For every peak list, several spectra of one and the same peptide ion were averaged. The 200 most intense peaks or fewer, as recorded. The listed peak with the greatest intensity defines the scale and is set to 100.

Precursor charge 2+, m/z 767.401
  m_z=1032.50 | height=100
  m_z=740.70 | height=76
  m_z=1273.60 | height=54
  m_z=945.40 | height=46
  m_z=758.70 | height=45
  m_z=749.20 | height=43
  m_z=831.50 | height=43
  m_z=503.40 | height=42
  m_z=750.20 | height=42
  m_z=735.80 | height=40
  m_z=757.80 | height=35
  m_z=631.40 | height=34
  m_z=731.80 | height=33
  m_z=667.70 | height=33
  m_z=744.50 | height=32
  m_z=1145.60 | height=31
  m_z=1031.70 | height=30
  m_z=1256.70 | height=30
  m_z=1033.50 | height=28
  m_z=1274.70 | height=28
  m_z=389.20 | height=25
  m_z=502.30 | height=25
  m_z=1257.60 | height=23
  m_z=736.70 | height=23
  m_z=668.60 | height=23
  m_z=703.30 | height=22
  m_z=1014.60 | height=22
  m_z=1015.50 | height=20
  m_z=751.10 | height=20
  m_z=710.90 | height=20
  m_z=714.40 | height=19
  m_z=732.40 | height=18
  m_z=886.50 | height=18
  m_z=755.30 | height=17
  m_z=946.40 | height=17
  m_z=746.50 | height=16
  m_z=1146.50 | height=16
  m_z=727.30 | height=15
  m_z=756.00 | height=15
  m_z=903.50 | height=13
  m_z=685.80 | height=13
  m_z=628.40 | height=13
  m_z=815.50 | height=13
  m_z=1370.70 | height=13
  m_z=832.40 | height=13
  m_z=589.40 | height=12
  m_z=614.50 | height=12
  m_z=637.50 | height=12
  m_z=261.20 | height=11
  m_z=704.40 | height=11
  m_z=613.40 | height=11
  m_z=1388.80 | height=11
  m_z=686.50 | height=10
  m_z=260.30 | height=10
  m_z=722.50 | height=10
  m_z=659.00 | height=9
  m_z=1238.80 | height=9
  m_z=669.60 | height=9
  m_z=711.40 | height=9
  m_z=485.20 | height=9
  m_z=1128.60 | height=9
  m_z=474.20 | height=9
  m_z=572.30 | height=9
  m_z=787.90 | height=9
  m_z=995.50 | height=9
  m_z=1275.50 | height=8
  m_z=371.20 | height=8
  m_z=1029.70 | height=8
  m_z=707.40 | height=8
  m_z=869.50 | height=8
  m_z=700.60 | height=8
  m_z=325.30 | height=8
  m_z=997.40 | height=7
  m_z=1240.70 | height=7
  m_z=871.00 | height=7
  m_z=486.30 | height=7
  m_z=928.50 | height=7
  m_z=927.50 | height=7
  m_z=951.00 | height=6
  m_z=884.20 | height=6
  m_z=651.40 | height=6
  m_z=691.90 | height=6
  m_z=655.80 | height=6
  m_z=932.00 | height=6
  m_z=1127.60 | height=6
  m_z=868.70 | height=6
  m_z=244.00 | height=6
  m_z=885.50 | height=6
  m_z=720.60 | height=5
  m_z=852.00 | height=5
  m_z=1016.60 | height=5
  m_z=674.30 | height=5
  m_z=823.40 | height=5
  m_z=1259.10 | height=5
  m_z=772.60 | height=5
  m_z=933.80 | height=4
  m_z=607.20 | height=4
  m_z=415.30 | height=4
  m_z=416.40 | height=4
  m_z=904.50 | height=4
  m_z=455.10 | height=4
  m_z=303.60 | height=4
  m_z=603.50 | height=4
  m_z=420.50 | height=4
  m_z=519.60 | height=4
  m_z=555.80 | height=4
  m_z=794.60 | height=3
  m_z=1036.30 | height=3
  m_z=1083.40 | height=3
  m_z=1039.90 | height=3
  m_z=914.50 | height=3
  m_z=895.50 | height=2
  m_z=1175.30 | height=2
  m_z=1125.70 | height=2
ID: IM[Oxidation]QLSNSLQNELK
Estimated confidence: confident
Mods: oxidation on M2; Theoretical neutral mass: 1532.7868 Da; Bond coverage: 10 of 12; Source protein: THO complex subunit 2 (tho2, Q09779); Location: 1026-1038; Protein's organism: Schizosaccharomyces pombe
Interpreted peaks:
| m/z | ion |
|---|---|
| 260.30 | y2 |
| 261.20 | b2 |
| 389.20 | b3 or y3 |
| 416.40 | y7++ |
| 474.20 | a4 |
| 485.20 | b4-NH3 |
| 502.30 | b4 |
| 503.40 | y4 |
| 572.30 | b5-NH3 |
| 589.40 | b5 |
| 613.40 | y5-H2O |
| 631.40 | y5 |
| 637.50 | y11++ |
| 703.30 | b6 |
| 704.40 | b6 iso1 |
| 710.90 | y12++ |
| 744.50 | y6 |
| 758.70 | precursor-H2O++ |
| 831.50 | y7 |
| 832.40 | y7 iso1 |
| 885.50 | b8-H2O |
| 886.50 | b8-NH3 |
| 903.50 | b8 |
| 904.50 | b8 iso1 |
| 927.50 | y8-H2O |
| 928.50 | y8-NH3 |
| 945.40 | y8 |
| 946.40 | y8 iso1 |
| 1014.60 | b9-NH3 or y9-H2O |
| 1031.70 | b9 |
| 1032.50 | y9 |
| 1033.50 | y9 iso1 |
| 1128.60 | b10-NH3 or y10-NH3 |
| 1145.60 | y10 |
| 1146.50 | y10 iso1 |
| 1256.70 | b11-H2O or y11-NH3 |
| 1273.60 | y11 |
| 1370.70 | b12-NH3 |

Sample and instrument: The sample is from Schizosaccharomyces pombe. Fragmentation method: CID. Fragments were measured at unit resolution, so match them within 0.5 m/z.